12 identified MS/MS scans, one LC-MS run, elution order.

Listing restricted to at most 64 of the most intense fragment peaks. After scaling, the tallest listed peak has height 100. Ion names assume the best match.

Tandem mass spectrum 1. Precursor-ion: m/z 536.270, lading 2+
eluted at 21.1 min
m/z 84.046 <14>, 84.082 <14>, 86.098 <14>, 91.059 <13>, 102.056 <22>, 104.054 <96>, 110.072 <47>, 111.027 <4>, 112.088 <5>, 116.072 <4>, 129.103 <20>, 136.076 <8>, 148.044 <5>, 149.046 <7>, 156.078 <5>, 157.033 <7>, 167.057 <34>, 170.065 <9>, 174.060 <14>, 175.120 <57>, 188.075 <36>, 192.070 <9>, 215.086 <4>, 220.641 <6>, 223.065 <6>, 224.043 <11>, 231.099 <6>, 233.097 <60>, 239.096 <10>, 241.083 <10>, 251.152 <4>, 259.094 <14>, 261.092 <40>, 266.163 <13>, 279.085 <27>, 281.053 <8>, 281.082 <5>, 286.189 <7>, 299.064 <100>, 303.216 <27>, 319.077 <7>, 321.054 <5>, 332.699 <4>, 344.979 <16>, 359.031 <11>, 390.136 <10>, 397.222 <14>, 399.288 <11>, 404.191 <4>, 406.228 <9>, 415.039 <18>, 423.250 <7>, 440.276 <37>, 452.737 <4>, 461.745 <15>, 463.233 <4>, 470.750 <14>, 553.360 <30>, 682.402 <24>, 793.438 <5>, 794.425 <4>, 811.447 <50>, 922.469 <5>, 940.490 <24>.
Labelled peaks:
immonium E-H2O	84.046
immonium K-NH3	84.082
immonium L/I	86.098
immonium E	102.056
immonium M	104.054
immonium H	110.072
immonium R-NH3	112.088
y1	175.120
internal-EE-CO	231.099
a2	233.097
internal-EE-H2O	241.083
internal-LH	251.152
internal-EE	259.094
b2	261.092
internal-HK	266.163
y2-NH3	286.189
y2	303.216
y5-H2O^2+	332.699
b3	390.136
y6-H2O^2+	397.222
y6^2+	406.228
y3-NH3	423.250
y3	440.276
y7-H2O^2+	461.745
y7^2+	470.750
y4	553.360
y5	682.402
y6-H2O	793.438
y6-NH3	794.425
y6	811.447
y7	940.490
Best candidate: MEEELHKR 99%
Molecular formula: C44H74N14O15S | Calculated monoisotopic mass: 1070.5179 Da | Backbone bonds with an ion: 7 of 7 | Order not shown by the fragments: none

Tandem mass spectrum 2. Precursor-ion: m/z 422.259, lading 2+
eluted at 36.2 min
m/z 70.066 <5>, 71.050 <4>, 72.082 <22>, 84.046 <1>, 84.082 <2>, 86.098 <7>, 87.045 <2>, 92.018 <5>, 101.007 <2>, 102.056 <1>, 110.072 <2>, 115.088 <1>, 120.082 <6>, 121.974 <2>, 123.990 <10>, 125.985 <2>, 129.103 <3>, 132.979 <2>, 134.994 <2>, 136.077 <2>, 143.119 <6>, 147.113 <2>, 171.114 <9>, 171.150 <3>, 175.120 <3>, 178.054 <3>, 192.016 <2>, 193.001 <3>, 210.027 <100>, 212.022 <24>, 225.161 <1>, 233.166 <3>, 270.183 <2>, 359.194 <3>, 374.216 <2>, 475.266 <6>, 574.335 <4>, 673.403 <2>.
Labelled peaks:
immonium V	72.082
a2	143.119
b2	171.114
y1	175.120
b3	270.183
y4	374.216
y5	475.266
y6	574.335
y7	673.403
Best candidate: VAVVTGAAR 99%
Molecular formula: C36H66N12O11 | Calculated monoisotopic mass: 842.4974 Da | Backbone bonds with an ion: 5 of 8 | Order not shown by the fragments: V1-A2, G6-A8

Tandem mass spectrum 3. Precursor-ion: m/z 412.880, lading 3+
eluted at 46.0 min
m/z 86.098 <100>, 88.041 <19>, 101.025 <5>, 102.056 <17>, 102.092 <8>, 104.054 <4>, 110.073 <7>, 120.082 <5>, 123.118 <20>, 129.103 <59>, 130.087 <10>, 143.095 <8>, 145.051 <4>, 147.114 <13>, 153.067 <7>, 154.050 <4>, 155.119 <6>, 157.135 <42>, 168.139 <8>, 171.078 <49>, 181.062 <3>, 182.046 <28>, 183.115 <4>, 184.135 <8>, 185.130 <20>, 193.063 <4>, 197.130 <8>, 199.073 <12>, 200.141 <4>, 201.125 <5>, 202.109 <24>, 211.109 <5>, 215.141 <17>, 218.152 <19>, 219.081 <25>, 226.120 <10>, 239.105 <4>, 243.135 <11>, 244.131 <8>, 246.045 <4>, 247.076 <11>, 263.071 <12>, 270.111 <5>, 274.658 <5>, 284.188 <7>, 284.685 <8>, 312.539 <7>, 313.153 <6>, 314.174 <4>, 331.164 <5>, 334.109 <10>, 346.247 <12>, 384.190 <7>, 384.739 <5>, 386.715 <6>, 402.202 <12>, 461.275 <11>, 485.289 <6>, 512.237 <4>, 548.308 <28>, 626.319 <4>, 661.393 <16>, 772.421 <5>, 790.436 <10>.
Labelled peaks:
immonium L/I	86.098
a1	88.041
immonium E	102.056
immonium M	104.054
y1-H2O	129.103
y1-NH3	130.087
y1	147.114
b2-CH4SO	199.073
y2-H2O	200.141
y2-NH3	201.125
y2	218.152
b2	263.071
b3-CH4SO	270.111
y5^2+	274.658
internal-SDK-H2O	313.153
internal-ALE	314.174
internal-SDK	331.164
b3	334.109
y3	346.247
y7-H2O^2+	386.715
internal-SDKA	402.202
y4	461.275
b5-CH4SO	512.237
y5	548.308
y6	661.393
y7-H2O	772.421
y7	790.436
Best candidate: DM[+15.9949]ALELSDKAK 99%
Molecular formula: C51H89N13O20S | Calculated monoisotopic mass: 1235.6068 Da | Backbone bonds with an ion: 9 of 10 | Order not shown by the fragments: D1-M2

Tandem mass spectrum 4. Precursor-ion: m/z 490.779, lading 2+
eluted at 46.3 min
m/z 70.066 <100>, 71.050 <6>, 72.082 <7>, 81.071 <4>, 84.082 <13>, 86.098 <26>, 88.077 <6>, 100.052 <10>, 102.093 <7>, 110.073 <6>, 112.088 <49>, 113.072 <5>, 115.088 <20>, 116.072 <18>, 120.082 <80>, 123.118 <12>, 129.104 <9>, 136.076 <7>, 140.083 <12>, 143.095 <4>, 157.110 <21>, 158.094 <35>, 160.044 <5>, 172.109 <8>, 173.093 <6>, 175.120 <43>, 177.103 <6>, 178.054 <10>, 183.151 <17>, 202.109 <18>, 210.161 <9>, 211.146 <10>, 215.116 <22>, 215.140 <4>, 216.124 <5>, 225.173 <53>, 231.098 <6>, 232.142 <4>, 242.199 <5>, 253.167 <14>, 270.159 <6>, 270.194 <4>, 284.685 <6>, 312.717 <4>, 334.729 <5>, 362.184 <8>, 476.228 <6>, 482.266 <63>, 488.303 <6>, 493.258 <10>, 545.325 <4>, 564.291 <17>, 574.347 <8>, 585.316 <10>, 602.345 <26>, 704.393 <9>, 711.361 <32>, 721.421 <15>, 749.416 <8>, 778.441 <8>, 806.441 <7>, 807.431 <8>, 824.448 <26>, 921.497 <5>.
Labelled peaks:
immonium L/I	86.098
immonium R-NH3	112.088
immonium F	120.082
y1-H2O	157.110
y1-NH3	158.094
y1	175.120
y2-NH3	215.116
y2	232.142
a2	242.199
b2-NH3	253.167
b2	270.194
y3-NH3	362.184
y5-NH3	476.228
p-NH3^2+	482.266
b4	488.303
y5	493.258
b5	545.325
y6	564.291
a6	574.347
b6-NH3	585.316
b6	602.345
y7	711.361
a7	721.421
b7	749.416
a8	778.441
b8	806.441
y8-NH3	807.431
y8	824.448
Best candidate: RLFAGGFGR 99%
Molecular formula: C45H69N15O10 | Calculated monoisotopic mass: 979.5352 Da | Backbone bonds with an ion: 8 of 8 | Order not shown by the fragments: none

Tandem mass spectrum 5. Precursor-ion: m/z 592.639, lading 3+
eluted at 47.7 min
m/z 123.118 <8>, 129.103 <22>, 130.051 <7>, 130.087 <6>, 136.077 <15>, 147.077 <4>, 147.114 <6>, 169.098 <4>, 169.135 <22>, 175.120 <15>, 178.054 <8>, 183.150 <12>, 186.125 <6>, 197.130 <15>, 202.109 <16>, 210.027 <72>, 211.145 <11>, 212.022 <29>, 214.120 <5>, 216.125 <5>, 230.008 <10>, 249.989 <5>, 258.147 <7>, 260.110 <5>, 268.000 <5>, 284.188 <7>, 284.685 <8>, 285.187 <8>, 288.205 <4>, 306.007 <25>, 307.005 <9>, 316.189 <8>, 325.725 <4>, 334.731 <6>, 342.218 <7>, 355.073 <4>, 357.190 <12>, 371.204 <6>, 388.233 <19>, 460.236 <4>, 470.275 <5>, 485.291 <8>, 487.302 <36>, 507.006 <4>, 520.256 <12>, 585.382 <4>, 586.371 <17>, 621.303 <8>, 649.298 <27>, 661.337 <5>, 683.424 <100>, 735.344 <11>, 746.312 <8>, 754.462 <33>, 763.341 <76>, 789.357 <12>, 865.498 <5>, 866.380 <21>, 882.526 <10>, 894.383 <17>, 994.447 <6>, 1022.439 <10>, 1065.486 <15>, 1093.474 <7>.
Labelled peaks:
immonium Y	136.077
internal-AP	169.098
internal-PV-CO	169.135
y1	175.120
internal-PV	197.130
internal-VGG	214.120
internal-MQ	260.110
y7^2+	342.218
b3	357.190
y4-NH3	371.204
y4	388.233
y5-NH3	470.275
y5	487.302
b4	520.256
y6	586.371
a5	621.303
b5	649.298
y7	683.424
a6	735.344
b6-NH3	746.312
y8	754.462
b6	763.341
y9-NH3	865.498
y9	882.526
b7	894.383
a8	994.447
b8	1022.439
a9	1065.486
b9	1093.474
Best candidate: RAEYENMQAPVVGGVR 99%
Molecular formula: C75H122N24O24S | Calculated monoisotopic mass: 1774.8785 Da | Backbone bonds with an ion: 11 of 15 | Order not shown by the fragments: R1-E3, G13-V15

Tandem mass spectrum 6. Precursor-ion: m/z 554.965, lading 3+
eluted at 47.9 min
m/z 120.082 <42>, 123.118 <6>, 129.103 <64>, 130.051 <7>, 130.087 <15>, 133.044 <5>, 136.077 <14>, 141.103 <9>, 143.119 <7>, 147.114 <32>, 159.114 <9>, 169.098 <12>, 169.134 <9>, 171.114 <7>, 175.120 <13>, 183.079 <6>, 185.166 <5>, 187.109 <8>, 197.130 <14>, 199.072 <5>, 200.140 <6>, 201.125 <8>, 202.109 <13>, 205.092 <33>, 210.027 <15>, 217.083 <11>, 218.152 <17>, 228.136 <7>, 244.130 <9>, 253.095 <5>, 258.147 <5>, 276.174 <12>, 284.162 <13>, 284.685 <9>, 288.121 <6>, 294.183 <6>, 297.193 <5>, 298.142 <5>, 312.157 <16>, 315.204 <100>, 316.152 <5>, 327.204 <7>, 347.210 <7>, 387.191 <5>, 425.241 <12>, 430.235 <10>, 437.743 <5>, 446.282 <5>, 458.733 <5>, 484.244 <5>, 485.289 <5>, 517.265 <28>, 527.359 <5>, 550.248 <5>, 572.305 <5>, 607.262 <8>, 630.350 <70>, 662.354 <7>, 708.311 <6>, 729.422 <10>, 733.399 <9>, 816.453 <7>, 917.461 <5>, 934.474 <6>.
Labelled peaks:
immonium F	120.082
y1-H2O	129.103
y1-NH3	130.087
internal-PA-CO	141.103
internal-AV-CO	143.119
y1	147.114
internal-VS-CO	159.114
internal-PA	169.098
internal-AV	171.114
internal-VS	187.109
internal-SE-H2O	199.072
y2-H2O	200.140
y2-NH3	201.125
internal-SE	217.083
y2	218.152
internal-AVS	258.147
b2	276.174
internal-SEA	288.121
y3-H2O	297.193
internal-VSE-H2O	298.142
y3	315.204
internal-VSE	316.152
b3	347.210
internal-AVSE	387.191
y4	430.235
b4	446.282
b9-H2O^2+	458.733
y5	517.265
y6	630.350
b6	662.354
y7	729.422
b7	733.399
y8	816.453
b9	934.474
Best candidate: FKAVSEANSVLSDPAK 99%
Molecular formula: C73H119N19O25 | Calculated monoisotopic mass: 1661.8625 Da | Backbone bonds with an ion: 13 of 15 | Order not shown by the fragments: F1-K2, S5-E6

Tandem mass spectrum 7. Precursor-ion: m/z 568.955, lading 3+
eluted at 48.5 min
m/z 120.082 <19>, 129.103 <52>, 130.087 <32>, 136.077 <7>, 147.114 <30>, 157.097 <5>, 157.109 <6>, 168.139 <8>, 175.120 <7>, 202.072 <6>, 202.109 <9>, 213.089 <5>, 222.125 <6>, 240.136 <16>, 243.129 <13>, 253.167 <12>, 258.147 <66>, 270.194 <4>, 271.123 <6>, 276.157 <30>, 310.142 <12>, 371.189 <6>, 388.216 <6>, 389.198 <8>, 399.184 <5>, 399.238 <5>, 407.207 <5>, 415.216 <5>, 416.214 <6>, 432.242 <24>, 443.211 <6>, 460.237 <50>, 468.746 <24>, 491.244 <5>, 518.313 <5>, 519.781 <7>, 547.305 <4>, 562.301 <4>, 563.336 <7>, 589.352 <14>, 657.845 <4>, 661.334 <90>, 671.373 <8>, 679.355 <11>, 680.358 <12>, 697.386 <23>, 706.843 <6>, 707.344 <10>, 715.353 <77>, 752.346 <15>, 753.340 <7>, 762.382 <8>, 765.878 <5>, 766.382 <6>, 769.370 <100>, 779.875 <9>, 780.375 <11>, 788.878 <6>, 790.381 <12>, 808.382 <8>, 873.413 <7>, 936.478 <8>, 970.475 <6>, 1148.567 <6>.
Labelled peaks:
immonium F	120.082
y1-H2O	129.103
y1-NH3	130.087
y1	147.114
internal-PD	213.089
y2-H2O	258.147
internal-LR	270.194
b2-NH3	271.123
y2	276.157
internal-PPD	310.142
b3-H2O	371.189
b3	389.198
internal-LRE	399.238
a4	432.242
b4-NH3	443.211
b4	460.237
y7^2+	468.746
b9^2+	519.781
b11^2+	657.845
b12-NH3^2+	706.843
b12-NH3^2+ iso1	707.344
b12^2+	715.353
b7-NH3	752.346
y13-H2O^2+	765.878
y13-H2O^2+ iso1	766.382
b7	769.370
b13^2+	779.875
b13^2+ iso1	780.375
y7	936.478
y9	1148.567
Best candidate: RMTAPPDLREFDEK 99%
Molecular formula: C73H117N21O24S | Calculated monoisotopic mass: 1703.8301 Da | Backbone bonds with an ion: 8 of 13 | Order not shown by the fragments: R1-T3, P6-D7, L8-R9, E10-F11

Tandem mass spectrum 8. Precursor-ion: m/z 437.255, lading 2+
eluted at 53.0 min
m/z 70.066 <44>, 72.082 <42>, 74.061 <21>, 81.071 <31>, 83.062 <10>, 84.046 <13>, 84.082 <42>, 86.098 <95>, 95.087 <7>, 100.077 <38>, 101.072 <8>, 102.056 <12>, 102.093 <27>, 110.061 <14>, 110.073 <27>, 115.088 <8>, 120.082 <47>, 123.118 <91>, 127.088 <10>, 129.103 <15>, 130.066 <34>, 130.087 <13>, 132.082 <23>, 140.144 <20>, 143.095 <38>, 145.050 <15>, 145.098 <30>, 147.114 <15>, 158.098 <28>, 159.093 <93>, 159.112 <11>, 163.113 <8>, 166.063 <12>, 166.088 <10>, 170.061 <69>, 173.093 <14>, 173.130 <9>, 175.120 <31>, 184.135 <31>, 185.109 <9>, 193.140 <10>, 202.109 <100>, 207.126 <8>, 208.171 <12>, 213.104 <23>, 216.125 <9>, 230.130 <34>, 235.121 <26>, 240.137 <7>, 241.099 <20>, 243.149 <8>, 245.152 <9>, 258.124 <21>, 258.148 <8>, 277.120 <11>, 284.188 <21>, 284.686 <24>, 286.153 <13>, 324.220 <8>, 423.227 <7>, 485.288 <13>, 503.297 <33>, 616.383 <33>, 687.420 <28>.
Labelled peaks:
immonium Q-NH3	84.046
immonium L/I	86.098
immonium Q	101.072
immonium W	159.093
y1	175.120
a2	230.130
y4-H2O^2+	243.149
b2	258.124
y2-NH3	286.153
y4-H2O	485.288
y4	503.297
y5	616.383
y6	687.420
Best candidate: WAISLQR 98%
Molecular formula: C40H64N12O10 | Calculated monoisotopic mass: 872.4868 Da | Backbone bonds with an ion: 4 of 6 | Order not shown by the fragments: S4-Q6

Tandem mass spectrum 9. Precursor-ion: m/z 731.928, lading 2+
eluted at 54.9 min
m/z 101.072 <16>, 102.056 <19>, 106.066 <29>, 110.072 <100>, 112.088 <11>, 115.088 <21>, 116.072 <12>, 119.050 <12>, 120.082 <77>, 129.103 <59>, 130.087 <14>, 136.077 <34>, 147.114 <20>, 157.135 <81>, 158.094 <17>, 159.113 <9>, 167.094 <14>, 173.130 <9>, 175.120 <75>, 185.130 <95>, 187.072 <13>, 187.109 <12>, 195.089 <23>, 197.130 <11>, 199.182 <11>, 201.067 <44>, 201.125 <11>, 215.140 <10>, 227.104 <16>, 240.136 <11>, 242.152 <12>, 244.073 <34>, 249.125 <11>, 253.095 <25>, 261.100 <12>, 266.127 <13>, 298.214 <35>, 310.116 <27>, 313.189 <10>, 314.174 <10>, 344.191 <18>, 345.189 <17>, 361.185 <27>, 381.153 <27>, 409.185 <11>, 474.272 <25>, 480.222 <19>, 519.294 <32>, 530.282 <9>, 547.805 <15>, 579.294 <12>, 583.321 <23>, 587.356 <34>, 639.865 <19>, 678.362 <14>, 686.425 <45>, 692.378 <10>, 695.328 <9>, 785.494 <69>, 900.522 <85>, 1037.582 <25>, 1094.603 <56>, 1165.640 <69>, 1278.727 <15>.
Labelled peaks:
immonium E	102.056
immonium H	110.072
immonium R-NH3	112.088
a2	157.135
y1-NH3	158.094
internal-GH-CO	167.094
y1	175.120
b2	185.130
internal-GE	187.072
internal-GH	195.089
internal-IAG	242.152
internal-HD	253.095
internal-AGH	266.127
b3	298.214
internal-GHD	310.116
internal-DVV	314.174
y3	361.185
internal-AGHD	381.153
internal-GHDV	409.185
y4	474.272
y9^2+	519.294
y10^2+	547.805
y11^2+	583.321
y5	587.356
y12^2+	639.865
b7	678.362
y6	686.425
y7	785.494
y8	900.522
y9	1037.582
y10	1094.603
y11	1165.640
y12	1278.727
Best candidate: ALIAGHDVVLLGER 99%
Molecular formula: C65H111N19O19 | Calculated monoisotopic mass: 1461.8304 Da | Backbone bonds with an ion: 11 of 13 | Order not shown by the fragments: A1-L2, G12-E13

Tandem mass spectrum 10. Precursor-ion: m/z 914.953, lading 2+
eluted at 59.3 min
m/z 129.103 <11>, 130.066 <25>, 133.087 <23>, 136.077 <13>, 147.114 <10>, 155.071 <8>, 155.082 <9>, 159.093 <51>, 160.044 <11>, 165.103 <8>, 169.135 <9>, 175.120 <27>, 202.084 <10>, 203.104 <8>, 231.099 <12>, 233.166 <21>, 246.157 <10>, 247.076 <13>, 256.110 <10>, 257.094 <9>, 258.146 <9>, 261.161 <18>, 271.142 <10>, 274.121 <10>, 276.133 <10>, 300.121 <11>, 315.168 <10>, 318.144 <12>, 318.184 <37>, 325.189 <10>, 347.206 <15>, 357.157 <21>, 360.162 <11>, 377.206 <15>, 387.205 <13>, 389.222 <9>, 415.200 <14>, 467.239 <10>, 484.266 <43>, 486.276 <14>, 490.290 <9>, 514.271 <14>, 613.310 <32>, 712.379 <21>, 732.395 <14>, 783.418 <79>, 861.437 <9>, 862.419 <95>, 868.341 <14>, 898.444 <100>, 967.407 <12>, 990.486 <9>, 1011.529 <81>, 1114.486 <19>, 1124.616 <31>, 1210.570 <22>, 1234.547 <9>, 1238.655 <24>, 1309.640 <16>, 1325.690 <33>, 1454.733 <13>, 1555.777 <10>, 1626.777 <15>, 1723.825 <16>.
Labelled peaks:
immonium W	159.093
y1	175.120
internal-SN	202.084
internal-TE-CO	203.104
internal-TE	231.099
y2	246.157
b2-H2O	256.110
b2	274.121
internal-SNL	315.168
y3	347.206
b3-H2O	357.157
y4-NH3	467.239
y4	484.266
y5	613.310
y6	712.379
y7	783.418
y8	898.444
y9	1011.529
y10	1124.616
y11	1238.655
y12	1325.690
y13	1454.733
y14	1555.777
Best candidate: WSTESNLIDAVEHTAR 99%
Molecular formula: C78H121N23O28 | Calculated monoisotopic mass: 1827.8751 Da | Backbone bonds with an ion: 14 of 15 | Order not shown by the fragments: W1-S2

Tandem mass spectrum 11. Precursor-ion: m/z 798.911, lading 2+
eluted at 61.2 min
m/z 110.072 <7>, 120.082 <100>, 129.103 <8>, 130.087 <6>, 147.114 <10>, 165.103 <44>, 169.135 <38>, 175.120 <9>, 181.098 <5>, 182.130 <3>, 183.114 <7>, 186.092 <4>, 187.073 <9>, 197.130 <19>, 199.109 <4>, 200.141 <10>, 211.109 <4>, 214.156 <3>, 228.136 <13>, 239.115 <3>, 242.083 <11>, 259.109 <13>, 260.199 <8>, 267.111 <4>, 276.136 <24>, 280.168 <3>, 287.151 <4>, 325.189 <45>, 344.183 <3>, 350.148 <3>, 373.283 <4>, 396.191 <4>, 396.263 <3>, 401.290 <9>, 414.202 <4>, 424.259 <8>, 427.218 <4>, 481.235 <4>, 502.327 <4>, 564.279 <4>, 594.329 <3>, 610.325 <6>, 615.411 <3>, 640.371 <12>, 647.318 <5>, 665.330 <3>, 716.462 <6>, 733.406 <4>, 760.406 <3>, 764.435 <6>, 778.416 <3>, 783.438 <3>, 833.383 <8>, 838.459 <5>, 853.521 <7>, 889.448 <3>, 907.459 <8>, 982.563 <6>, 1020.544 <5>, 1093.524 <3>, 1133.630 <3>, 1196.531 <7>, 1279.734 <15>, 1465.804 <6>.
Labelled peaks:
immonium F	120.082
y1	175.120
b2-NH3	287.151
y3	401.290
y11^2+	647.318
y6	764.435
b7	833.383
b10	1196.531
Best candidate: FRDGELDTFDLLR 90%
Molecular formula: C71H109N19O23 | Calculated monoisotopic mass: 1595.7944 Da | Backbone bonds with an ion: 4 of 12 | Order not shown by the fragments: F1-R2, D3-D7, T8-D10

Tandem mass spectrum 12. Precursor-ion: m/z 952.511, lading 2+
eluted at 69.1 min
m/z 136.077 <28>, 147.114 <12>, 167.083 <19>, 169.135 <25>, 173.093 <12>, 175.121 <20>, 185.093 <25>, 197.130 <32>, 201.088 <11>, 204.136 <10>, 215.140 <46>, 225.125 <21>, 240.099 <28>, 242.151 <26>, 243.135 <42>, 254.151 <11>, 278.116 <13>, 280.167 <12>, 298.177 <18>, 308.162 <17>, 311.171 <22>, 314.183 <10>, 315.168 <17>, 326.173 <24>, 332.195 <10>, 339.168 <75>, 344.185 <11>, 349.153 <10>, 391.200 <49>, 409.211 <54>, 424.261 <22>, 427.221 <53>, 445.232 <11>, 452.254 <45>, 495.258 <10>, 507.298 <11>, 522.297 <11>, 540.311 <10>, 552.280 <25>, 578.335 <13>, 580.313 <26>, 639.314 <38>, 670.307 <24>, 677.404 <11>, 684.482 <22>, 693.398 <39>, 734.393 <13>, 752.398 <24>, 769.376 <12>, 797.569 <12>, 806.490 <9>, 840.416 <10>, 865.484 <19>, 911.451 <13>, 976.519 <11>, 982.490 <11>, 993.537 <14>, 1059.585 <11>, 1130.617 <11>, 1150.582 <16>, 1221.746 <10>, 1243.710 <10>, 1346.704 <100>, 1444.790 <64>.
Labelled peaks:
y1	147.114
a2	215.140
b2-H2O	225.125
internal-VAA	242.151
b2	243.135
internal-PVG	254.151
b3-H2O	326.173
b3	344.185
b4-H2O	427.221
b4	445.232
y5	507.298
b5-H2O	540.311
y6	578.335
y7	677.404
y12	1150.582
y14	1346.704
Best candidate: ELTTIPVGTAEDVAAAFAK 99%
Molecular formula: C85H138N20O29 | Calculated monoisotopic mass: 1902.9939 Da | Backbone bonds with an ion: 9 of 18 | Order not shown by the fragments: E1-L2, P6-V7, G8-D12, A15-A18

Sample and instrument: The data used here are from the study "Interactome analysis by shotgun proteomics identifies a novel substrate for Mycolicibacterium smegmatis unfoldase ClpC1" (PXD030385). Species of origin: Mycolicibacterium smegmatis MC2 155. Interactome of the ClpC1 unfoldase in Mycolicibacterium smegmatis was profiled by co-immunoprecipitation of FLAG-tagged ClpC1 constructs and LC-MS/MS. Constructs were wild type, a Walker B trap mutant, the N-terminal domain only and the core without the N-terminal domain, with an empty-vector control, in biological triplicates. Sample details: strain: MC2155; treatment: anti-FLAG co-immunoprecipitation. Digest: trypsin. The spectra were recorded on Q Exactive.